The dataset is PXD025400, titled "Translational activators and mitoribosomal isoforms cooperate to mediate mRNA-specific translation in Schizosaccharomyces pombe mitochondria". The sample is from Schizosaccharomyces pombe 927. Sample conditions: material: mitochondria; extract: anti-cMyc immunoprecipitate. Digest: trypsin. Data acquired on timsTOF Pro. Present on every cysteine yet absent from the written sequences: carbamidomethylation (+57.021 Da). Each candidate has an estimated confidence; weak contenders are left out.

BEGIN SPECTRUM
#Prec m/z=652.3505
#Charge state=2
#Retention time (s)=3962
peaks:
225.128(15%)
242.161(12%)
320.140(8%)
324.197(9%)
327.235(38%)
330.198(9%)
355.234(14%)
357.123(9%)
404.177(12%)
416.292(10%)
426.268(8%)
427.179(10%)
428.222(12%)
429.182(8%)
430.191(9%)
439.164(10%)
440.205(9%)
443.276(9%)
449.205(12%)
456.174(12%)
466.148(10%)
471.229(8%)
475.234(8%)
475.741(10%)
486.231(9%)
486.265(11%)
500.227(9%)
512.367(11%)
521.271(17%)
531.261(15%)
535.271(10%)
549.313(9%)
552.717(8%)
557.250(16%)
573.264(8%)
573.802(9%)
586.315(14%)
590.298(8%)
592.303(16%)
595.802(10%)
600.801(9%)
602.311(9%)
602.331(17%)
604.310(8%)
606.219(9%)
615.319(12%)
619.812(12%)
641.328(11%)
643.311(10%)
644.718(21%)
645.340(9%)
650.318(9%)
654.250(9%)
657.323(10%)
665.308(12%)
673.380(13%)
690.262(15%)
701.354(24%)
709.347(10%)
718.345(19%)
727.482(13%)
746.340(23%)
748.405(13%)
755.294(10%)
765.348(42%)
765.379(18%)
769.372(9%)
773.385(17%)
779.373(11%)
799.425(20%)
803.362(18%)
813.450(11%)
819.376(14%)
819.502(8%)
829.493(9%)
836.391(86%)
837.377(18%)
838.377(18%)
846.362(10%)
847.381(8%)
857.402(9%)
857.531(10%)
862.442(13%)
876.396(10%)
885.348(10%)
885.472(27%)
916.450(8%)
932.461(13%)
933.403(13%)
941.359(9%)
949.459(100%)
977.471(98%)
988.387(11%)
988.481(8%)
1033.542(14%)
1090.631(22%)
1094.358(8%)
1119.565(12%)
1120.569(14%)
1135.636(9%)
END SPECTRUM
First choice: LAGILADEM(ox)GLGK
Match confidence: confident
Modifications: oxidation on M9
Chemical formula: C56H98N14O19S
Calculated monoisotopic mass: 1302.6853 Da
Matched intensity: 24%
Bonds covered: 7 of 12
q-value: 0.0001
Source protein: ATP-dependent helicase fft3 (fft3, O42861)
Species: Schizosaccharomyces pombe
Order not shown by the fragments: G3-I4, M9-K13
Annotation: y5 (521.271), y6 (650.318), y7 (765.348), y8 (836.391), y9 (949.459), y9 2+ (475.234), y11 (1119.565), y12 2+ (595.802), b4 (355.234), y6-CH4SO (586.315), a4 (327.235), y11 isotope (1120.569)